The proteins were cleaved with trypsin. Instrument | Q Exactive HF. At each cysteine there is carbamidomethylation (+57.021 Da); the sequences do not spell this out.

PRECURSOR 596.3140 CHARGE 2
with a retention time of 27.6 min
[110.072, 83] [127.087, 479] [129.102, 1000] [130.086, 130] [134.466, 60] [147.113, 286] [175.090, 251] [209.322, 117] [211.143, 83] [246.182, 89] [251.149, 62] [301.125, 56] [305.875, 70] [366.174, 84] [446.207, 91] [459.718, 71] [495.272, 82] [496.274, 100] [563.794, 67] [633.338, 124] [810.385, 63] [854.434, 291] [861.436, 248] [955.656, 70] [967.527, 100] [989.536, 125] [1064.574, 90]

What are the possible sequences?
AMKDIHYSVK
Conf.: very high

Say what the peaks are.
110.072 (imm. H), 129.102 (y_1-H2O), 130.086 (y_1-NH3), 147.113 (y_1), 175.090 (a_2), 246.182 (y_2), 366.174 (int. DIH), 446.207 (b_4), 495.272 (y_8²⁺), 496.274 (y_4), 633.338 (y_5), 861.436 (y_7), 989.536 (y_8)

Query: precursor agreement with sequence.
Computed m/z 596.3132, giving +1.4 ppm error.

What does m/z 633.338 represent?
m/z 633.338 corresponds to y_5, i.e. the last 5 residues (HYSVK), charge 1+.